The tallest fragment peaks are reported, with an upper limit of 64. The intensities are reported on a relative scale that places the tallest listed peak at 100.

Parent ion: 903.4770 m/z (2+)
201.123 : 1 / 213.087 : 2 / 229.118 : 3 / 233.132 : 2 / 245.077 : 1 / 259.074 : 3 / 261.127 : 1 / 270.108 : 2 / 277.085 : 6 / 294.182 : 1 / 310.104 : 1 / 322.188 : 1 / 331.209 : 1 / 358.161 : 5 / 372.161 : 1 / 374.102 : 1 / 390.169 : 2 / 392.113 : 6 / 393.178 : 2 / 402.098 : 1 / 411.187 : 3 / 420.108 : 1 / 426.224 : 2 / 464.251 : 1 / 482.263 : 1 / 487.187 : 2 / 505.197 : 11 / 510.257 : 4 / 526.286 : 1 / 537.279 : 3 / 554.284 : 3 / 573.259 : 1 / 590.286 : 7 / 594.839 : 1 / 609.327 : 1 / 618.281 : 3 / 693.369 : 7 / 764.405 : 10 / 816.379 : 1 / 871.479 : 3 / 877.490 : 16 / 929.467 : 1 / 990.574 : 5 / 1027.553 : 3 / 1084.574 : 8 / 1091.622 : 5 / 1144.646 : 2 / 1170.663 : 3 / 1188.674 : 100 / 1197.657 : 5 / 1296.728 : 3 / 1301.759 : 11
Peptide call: LDEM(+15.99)LPTILAGVTNFR
Match confidence: very high
Molecular formula: C80H132N20O25S; Matched intensity: 83%; Backbone bonds with an ion: 11 of 15; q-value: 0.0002; Organism: Saccharomyces cerevisiae; Neutral mass: 1804.939 Da; Order taken from the database: L1-D2, G11-V12, T13-N14, F15-R16
Labelled peaks: y(2) = 322.19, y(4) = 537.28, y(6) = 693.37, y(7) = 764.41, y(8) = 877.49, y(9) = 990.57, y(10) = 1091.62, y(11) = 1188.67, y(11)++ = 594.84, y(12) = 1301.76, b(2) = 229.12, b(3) = 358.16, b(4) = 505.20, b(5) = 618.28, b(7) = 816.38, b(8) = 929.47, y(11)-H2O = 1170.66, b(4)-H2O = 487.19, b(5)-CH4SO = 554.28, a(2) = 201.12, a(5) = 590.29, prec-CH4SO++ = 871.48, int(M(+15.99)L-CO) = 233.13, int(DE) = 245.08, int(EM(+15.99)-H2O) = 259.07, int(M(+15.99)L) = 261.13, int(EM(+15.99)) = 277.09, int(EM(+15.99)L-H2O) = 372.16, int(DEM(+15.99)-H2O) = 374.10, int(EM(+15.99)L) = 390.17, int(DEM(+15.99)) = 392.11

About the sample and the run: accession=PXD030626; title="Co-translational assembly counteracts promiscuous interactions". The sample derives from Saccharomyces cerevisiae. Experimental condition: material: affinity pull-down eluate. Proteins were cut into peptides with trypsin. Acquired on Orbitrap Fusion Lumos. Where isotope peaks gave a fragment's charge, it was converted to its singly charged m/z.